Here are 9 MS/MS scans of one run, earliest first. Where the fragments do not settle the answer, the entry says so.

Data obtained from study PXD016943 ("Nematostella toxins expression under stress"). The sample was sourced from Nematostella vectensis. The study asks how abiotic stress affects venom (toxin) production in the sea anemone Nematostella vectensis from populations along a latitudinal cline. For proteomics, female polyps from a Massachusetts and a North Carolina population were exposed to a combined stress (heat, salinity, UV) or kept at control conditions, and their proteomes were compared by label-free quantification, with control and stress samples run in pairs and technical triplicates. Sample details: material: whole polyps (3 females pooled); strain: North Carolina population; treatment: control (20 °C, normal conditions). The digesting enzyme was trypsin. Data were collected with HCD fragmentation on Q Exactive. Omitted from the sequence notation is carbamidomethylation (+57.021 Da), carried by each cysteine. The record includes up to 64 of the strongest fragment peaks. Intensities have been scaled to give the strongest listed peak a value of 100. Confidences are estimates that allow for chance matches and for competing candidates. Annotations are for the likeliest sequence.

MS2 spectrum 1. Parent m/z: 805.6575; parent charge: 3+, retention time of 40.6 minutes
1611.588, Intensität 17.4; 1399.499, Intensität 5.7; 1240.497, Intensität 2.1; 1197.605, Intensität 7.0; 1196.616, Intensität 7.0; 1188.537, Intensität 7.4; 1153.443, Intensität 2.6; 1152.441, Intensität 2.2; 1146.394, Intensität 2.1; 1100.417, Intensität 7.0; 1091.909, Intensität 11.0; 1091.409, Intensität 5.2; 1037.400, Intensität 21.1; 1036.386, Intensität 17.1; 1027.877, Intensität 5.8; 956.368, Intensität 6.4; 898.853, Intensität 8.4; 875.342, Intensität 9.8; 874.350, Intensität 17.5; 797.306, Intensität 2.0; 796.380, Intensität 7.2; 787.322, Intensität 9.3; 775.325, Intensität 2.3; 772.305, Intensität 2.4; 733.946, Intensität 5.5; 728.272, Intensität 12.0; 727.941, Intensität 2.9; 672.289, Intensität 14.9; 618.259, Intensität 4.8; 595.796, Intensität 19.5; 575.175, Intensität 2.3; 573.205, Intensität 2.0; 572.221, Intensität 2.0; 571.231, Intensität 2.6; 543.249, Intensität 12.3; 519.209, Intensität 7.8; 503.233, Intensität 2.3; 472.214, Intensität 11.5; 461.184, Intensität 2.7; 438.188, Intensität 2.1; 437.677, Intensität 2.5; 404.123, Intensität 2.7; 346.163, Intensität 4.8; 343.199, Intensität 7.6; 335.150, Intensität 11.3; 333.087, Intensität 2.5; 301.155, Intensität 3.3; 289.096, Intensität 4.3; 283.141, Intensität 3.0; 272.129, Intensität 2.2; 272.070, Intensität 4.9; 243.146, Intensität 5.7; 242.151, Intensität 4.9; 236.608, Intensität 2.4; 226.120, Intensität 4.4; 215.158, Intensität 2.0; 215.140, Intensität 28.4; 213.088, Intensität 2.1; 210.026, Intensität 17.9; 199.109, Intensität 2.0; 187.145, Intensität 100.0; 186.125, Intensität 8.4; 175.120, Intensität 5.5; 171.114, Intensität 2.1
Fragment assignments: 175.120 = y1 +R; 335.150 = y2 +C; 472.214 = y3 +H; 236.608 = y3++; 543.249 = y4 +A; 272.129 = y4++; 672.289 = y5 +E; 787.322 = y6 +D; 874.350 = y7 +S; 437.677 = y7++; 1037.400 = y8 +Y; 519.209 = y8++; 1152.441 = y9 +D; 1399.499 = y11 +CS; 1611.588 = y13 +PD; 898.853 = y15++ +GK; 956.368 = y16++ +D; 1036.386 = y17++ +C; 1100.417 = y18++ +Q; 733.946 = y18+++; 215.140 = b2 +TL; 343.199 = b3 +Q; 503.233 = b4 +C; 618.259 = b5 +D; 1027.877 = y17-NH3++; 1091.409 = y18-H2O++; 1091.909 = y18-NH3++; 187.145 = a2; 186.125 = internal GK; 213.088 = internal PD; 242.151 = internal LQ; 289.096 = internal QC; 333.087 = internal CDG; 404.123 = internal QCD; 461.184 = internal CDGK; 575.175 = internal PDCSD; 1153.443 = y9 isotope
Best candidate: TLQCDGKPDCSDYSDEAHCR selected as M+1
Reliability: 99%
Explained intensity: 73%

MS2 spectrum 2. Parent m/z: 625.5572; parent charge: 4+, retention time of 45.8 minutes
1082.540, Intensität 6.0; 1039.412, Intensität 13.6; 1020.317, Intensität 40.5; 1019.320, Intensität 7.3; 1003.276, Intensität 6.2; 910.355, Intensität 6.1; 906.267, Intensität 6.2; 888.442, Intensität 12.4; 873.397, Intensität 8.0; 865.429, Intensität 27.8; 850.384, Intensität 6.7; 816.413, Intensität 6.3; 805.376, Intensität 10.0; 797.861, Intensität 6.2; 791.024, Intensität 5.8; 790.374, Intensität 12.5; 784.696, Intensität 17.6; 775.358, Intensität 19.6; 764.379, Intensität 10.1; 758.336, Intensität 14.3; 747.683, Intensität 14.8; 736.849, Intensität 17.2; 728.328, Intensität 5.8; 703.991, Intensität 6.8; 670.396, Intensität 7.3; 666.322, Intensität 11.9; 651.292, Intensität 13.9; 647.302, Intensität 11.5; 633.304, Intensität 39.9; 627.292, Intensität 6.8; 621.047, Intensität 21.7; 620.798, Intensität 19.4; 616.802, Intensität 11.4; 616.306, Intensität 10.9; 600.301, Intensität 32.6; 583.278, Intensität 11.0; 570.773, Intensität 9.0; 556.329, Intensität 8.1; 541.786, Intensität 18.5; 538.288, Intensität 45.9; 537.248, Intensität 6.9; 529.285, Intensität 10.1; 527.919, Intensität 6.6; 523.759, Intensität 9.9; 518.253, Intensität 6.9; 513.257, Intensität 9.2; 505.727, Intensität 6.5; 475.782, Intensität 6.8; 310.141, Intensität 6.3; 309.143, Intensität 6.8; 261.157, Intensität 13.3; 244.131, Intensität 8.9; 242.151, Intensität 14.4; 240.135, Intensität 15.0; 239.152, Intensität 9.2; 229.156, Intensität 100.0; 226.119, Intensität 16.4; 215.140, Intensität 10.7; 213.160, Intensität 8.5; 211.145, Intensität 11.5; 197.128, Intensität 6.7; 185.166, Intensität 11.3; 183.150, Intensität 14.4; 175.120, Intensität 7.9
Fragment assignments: 261.157 = y2 +NK; 518.253 = y4 +EQ; 647.302 = y5 +E; 775.358 = y6 +Q; 888.442 = y7 +L; 513.257 = y8++ +H; 570.773 = y9++ +D; 633.304 = y15+++; 747.683 = y18+++ +VED; 790.374 = y19+++ +Q; 600.301 = b5; 736.849 = b12++; 805.376 = b13++ +H; 537.248 = b13+++; 244.131 = y2-NH3; 758.336 = y6-NH3; 239.152 = b2-H2O; 240.135 = b2-NH3; 583.278 = b5-NH3; 728.328 = b12-NH3++; 620.798 = prec-NH3++++; 621.047 = prec-NH3++++ isotope
Best candidate: KQVEDERTELEDHLQEEQNK selected as M+2
Reliability: 99%
Explained intensity: 36%

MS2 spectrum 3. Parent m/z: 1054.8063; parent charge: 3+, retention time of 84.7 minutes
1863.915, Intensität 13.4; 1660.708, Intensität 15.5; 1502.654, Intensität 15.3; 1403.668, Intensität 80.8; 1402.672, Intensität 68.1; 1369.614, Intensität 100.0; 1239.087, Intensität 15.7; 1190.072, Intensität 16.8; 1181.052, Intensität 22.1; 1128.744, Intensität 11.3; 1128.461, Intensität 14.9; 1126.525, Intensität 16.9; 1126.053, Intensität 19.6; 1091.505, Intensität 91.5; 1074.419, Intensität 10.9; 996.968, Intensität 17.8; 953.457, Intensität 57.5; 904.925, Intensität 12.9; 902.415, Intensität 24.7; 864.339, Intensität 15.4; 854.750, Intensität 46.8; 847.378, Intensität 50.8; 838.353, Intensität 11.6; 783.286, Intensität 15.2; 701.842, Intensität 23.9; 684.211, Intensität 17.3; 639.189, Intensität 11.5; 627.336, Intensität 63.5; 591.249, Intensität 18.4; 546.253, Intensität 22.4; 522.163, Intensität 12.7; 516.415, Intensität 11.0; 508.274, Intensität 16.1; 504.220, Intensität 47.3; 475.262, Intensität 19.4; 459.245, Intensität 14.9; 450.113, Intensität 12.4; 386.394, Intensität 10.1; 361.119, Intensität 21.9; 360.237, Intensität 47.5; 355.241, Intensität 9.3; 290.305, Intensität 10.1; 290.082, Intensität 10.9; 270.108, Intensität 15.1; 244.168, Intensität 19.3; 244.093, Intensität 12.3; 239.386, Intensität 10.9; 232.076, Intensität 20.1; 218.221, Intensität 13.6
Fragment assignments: 360.237 = y3 +KGR; 475.262 = y4 +D; 847.378 = y7 +PCD; 1091.505 = y9 +PF; 546.253 = y9++; 1402.672 = y12 +PTL; 701.842 = y12++; 904.925 = y16++; 953.457 = y17++ +P; 996.968 = y18++ +S; 1190.072 = y22++; 232.076 = b2 +AC; 361.119 = b3 +E; 684.211 = b5 +CY; 783.286 = b6 +V; 1181.052 = y22-H2O++; 290.082 = internal CE; 450.113 = internal CEC; 504.220 = internal PPGHD; 1403.668 = y12 isotope
Best candidate: ACECYVQ(+0.98)GTVSPPGHDPTLPFPCDDKGR selected as M+1
Reliability: 50%
Other candidates: ACECYVQGTVSPPGHDPTLPFPCDDKGR selected as M+2, probability 40%
The extra dalton could be deamidation or an isotope peak.

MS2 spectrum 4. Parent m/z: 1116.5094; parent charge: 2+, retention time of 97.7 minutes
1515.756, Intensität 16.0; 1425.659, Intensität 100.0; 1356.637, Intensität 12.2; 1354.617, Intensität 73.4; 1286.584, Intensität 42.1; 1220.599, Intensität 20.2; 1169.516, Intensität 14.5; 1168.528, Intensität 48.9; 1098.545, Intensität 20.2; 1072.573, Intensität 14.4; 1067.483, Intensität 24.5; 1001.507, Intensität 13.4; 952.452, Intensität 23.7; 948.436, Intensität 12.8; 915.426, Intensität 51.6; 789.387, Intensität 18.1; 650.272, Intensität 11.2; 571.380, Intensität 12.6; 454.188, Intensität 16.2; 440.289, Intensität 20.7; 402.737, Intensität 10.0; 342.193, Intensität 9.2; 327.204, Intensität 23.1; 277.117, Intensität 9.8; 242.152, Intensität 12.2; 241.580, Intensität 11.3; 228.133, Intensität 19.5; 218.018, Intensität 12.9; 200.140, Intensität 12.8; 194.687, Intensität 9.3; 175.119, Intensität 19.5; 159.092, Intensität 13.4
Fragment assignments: 175.119 = y1 +R; 789.387 = y7; 952.452 = y8 +Y; 1067.483 = y9 +D; 1168.528 = y10 +T; 1354.617 = y11 +W; 1425.659 = y12 +A; 650.272 = b6; 228.133 = internal GVA; 159.092 = imm. W
Best candidate: LGYSNDGVAWTDYTENGNVR selected as M+1
Reliability: 85%
Explained intensity: 48%

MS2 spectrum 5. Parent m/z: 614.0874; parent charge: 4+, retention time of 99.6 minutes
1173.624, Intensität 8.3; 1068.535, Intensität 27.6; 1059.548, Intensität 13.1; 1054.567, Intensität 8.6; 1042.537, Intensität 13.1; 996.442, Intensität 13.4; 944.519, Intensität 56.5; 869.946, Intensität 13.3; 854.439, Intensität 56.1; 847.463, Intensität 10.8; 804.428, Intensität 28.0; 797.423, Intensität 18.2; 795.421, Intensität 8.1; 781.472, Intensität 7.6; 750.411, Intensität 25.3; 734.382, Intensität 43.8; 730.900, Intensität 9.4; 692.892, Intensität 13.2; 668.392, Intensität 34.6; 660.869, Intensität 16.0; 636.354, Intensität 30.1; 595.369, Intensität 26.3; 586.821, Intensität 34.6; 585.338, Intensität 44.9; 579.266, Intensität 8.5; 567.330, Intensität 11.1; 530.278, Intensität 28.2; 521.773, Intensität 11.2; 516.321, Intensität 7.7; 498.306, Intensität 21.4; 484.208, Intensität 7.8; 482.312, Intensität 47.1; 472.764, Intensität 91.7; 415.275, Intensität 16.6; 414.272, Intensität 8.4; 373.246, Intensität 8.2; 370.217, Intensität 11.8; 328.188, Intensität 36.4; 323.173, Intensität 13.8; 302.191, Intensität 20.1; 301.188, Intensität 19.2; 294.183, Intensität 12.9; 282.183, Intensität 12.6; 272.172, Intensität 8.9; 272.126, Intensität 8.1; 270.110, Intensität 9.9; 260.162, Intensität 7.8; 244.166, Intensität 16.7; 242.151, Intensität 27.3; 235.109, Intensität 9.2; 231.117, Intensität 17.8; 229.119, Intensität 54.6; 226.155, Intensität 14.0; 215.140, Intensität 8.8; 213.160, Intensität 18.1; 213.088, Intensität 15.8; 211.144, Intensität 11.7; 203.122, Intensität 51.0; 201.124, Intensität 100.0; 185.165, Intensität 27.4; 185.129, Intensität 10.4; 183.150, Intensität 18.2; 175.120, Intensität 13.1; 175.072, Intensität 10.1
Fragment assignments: 175.120 = y1 +R; 734.382 = y7; 847.463 = y8 +L; 944.519 = y9 +P; 472.764 = y9++; 1059.548 = y10 +D; 530.278 = y10++; 586.821 = y11++ +L; 636.354 = y12++ +V; 692.892 = y13++ +L; 750.411 = y14++ +D; 498.306 = b4; 585.338 = b5 +S; 797.423 = b7 +PD; 854.439 = b8 +G; 1068.535 = b10 +VD; 567.330 = b5-H2O; 270.110 = internal PDG; 272.126 = internal DGV; 328.188 = internal VDL; 484.208 = internal PDGVD
Best candidate: VREISPDGVDLVLDPLGGSETKR selected as M+1
Reliability: 99%
Explained intensity: 43%

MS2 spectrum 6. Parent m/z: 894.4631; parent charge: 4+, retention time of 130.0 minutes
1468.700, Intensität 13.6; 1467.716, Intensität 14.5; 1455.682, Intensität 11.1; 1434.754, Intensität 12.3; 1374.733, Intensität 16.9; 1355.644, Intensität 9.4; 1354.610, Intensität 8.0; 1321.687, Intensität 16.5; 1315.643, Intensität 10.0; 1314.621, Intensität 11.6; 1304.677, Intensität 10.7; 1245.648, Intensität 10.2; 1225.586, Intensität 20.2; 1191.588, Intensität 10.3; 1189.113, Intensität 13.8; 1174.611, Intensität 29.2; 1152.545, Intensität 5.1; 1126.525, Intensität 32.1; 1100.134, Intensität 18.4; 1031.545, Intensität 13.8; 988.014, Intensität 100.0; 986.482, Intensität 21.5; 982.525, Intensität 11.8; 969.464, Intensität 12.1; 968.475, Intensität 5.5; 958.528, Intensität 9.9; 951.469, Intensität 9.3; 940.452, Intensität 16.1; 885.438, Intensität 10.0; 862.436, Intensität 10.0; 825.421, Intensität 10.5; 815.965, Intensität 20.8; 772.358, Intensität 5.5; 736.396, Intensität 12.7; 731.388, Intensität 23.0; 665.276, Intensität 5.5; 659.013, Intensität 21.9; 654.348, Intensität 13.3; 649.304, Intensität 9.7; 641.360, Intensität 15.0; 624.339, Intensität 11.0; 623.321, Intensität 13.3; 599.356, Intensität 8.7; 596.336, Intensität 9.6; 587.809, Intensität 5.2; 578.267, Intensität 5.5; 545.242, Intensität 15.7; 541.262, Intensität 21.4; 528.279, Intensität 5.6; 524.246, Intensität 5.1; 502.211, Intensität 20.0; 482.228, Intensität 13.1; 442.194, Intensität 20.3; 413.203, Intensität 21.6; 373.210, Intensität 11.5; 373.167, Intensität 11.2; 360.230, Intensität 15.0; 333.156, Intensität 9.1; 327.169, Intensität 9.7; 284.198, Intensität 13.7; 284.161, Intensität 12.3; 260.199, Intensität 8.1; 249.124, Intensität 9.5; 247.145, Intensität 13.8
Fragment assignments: 731.388 = y7; 1174.611 = y11; 587.809 = y11++; 1321.687 = y12 +F; 1434.754 = y13 +I; 988.014 = y18++; 659.013 = y18+++; 1245.648 = y23++; 528.279 = b5; 641.360 = b6 +L; 885.438 = b8 +ED; 986.482 = b9 +T; 624.339 = b6-NH3; 968.475 = b9-H2O; 969.464 = b9-NH3; 1152.545 = b11-H2O; 1467.716 = b14-H2O; 1468.700 = b14-NH3; 327.169 = internal PTQ; 360.230 = internal VIF; 413.203 = internal PSLD; 442.194 = internal PTQD; 541.262 = internal PTQDV; 654.348 = internal PTQDVI
Best candidate: TLAQNLEDTPSLDSIPTQDVIFPMSKPFSPAGR selected as M+2
Reliability: 90%
Explained intensity: 47%

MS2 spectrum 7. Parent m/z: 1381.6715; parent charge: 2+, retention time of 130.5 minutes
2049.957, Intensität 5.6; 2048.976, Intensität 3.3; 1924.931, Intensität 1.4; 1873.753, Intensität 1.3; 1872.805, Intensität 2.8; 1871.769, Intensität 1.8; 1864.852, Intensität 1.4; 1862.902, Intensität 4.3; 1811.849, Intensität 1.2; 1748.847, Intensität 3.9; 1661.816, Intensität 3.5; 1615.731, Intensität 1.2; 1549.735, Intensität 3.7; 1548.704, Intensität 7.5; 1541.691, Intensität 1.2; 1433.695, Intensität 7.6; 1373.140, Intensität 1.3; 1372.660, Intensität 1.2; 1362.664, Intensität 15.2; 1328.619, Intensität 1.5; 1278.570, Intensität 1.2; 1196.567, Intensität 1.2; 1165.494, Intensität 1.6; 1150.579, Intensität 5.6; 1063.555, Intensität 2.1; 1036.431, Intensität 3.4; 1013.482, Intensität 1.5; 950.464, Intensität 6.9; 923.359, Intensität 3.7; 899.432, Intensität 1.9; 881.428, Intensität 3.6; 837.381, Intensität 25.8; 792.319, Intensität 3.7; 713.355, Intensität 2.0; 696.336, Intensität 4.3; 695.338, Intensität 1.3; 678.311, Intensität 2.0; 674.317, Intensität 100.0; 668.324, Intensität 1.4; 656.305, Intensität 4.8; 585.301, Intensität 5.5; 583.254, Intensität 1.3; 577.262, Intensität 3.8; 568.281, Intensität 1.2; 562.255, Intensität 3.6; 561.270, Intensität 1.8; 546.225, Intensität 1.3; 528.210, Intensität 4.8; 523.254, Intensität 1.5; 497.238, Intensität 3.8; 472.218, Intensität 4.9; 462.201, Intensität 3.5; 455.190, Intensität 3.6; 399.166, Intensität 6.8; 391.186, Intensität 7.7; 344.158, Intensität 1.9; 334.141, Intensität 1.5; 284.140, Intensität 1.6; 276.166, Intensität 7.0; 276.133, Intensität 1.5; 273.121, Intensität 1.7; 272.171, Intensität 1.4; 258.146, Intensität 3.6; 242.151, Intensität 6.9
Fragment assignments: 391.186 = y3 +DEK; 577.262 = y4 +W; 674.317 = y5 +P; 837.381 = y6 +Y; 950.464 = y7 +L; 1063.555 = y8 +L; 1150.579 = y9 +S; 1362.664 = y11 +PD; 1433.695 = y12 +A; 1548.704 = y13 +D; 1661.816 = y14 +L; 1748.847 = y15 +S; 1862.902 = y16 +N; 2048.976 = y17 +W; 242.151 = b2 +IQ; 585.301 = b6; 713.355 = b7 +Q; 899.432 = b8 +W; 1013.482 = b9 +N; 1328.619 = b12 +SLD; 1811.849 = b17; 1924.931 = b18 +L; 258.146 = y2-H2O; 656.305 = y5-H2O; 497.238 = b5-NH3; 568.281 = b6-NH3; 695.338 = b7-H2O; 696.336 = b7-NH3; 881.428 = b8-H2O; 1196.567 = b11-NH3; 1372.660 = prec-NH3++; 273.121 = internal TGN; 284.140 = internal PW; 344.158 = internal TGNA; 399.166 = internal PWD; 528.210 = internal PWDE
Best candidate: IQTGNAQWNSLDAPDSLLYPWDEK selected as M+1
Reliability: 99%
Explained intensity: 79%

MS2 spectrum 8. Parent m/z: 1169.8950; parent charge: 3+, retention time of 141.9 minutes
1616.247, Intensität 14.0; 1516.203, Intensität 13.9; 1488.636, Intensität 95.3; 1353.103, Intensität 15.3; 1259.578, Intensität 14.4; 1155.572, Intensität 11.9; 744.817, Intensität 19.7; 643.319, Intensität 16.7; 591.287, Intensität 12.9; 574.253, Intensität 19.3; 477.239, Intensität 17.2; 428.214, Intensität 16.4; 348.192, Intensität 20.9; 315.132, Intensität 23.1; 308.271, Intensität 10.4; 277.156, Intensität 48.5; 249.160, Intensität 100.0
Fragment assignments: 643.319 = y5; 1488.636 = y12; 744.817 = y12++; 1259.578 = y23++; 277.156 = b2 +YI; 348.192 = b3 +A; 477.239 = b4 +E; 591.287 = b5 +N; 574.253 = b5-NH3; 249.160 = a2; 315.132 = internal AEN; 428.214 = internal IAEN
Best candidate: YIAENLVADGATLQ(+0.98)MGIGSIPDCCLAELMDHK selected as M+1
Reliability: 30%
Other candidates: YIAENLVADGATLQMGIGSIPDCCLAELMDHK selected as M+2, probability 25%
The extra dalton could be deamidation or an isotope peak.

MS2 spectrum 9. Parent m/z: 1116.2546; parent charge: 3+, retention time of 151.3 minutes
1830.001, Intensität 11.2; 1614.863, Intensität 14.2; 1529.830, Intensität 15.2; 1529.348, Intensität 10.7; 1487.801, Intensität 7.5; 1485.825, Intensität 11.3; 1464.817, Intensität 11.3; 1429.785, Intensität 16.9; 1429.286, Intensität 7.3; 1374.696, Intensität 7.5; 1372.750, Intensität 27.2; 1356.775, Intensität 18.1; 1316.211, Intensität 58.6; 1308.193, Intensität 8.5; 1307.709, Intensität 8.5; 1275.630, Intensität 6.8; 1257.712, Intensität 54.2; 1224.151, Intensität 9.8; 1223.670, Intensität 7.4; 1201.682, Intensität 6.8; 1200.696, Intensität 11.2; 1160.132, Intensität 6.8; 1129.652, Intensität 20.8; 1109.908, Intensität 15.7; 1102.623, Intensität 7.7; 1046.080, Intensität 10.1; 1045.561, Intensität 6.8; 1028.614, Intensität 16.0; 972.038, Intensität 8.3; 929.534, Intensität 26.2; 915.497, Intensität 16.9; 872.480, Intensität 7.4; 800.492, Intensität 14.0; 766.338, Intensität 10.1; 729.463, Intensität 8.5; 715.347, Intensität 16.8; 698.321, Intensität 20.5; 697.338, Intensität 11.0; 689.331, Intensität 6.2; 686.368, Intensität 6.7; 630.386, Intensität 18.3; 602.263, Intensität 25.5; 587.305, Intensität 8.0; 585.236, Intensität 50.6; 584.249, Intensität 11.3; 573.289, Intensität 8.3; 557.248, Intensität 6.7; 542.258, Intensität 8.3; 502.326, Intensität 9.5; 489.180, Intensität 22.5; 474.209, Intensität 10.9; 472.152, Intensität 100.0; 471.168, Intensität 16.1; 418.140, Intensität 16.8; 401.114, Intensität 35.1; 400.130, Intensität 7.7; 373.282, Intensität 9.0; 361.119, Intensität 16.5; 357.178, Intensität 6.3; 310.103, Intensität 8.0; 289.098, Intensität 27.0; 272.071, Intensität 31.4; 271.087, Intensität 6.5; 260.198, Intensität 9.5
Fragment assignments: 260.198 = y2 +IK; 373.282 = y3 +L; 502.326 = y4 +E; 630.386 = y5 +Q; 729.463 = y6 +V; 800.492 = y7 +A; 929.534 = y8 +E; 1028.614 = y9 +V; 1129.652 = y10 +T; 1200.696 = y11 +A; 1257.712 = y12 +G; 1356.775 = y13 +V; 1485.825 = y14 +E; 1614.863 = y15 +E; 1830.001 = y17 +SK; 915.497 = y17++; 972.038 = y18++ +L; 1045.561 = y19++ +F; 1223.670 = y22++ +QDL; 1316.211 = y24++ +GQ; 1372.750 = y25++ +L; 1429.286 = y26++ +L; 1464.817 = y27++ +A; 1529.348 = y28++ +E; 289.098 = b2 +QC; 418.140 = b3 +E; 489.180 = b4 +A; 602.263 = b5 +L; 715.347 = b6 +L; 1307.709 = y24-NH3++; 271.087 = b2-H2O; 272.071 = b2-NH3; 400.130 = b3-H2O; 401.114 = b3-NH3; 471.168 = b4-H2O; 472.152 = b4-NH3; 584.249 = b5-H2O; 585.236 = b5-NH3; 697.338 = b6-H2O; 698.321 = b6-NH3; 1109.908 = prec-H2O+++; 357.178 = internal QDL; 361.119 = internal CEA; 1429.785 = y26++ isotope
Best candidate: QCEALLGQQDLFLSKEEVGATVEAVQELIK selected as M+1
Reliability: 99%
Explained intensity: 84%